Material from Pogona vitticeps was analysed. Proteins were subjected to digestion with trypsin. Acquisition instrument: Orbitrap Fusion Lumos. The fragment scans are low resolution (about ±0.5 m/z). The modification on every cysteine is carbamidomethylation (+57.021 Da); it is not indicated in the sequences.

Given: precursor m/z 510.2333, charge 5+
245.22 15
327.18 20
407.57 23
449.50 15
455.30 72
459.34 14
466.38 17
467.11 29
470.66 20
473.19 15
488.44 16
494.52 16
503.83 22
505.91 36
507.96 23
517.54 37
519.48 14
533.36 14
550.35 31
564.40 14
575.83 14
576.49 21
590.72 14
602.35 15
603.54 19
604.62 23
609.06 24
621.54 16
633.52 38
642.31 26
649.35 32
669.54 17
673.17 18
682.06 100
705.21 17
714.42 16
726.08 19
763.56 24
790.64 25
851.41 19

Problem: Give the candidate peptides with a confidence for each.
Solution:
#1 KNFCVEDEYPDLSVHNNHMAK (0.99)

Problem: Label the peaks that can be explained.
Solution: y(12)(3+) at 455.30, y(9)(2+) at 519.48, b(4) at 550.35, y(10)(2+) at 575.83, y(11)(2+) at 633.52, b(5) at 649.35, y(12)(2+) at 682.06, y(6) at 714.42, y(13)(2+) at 763.56, y(7) at 851.41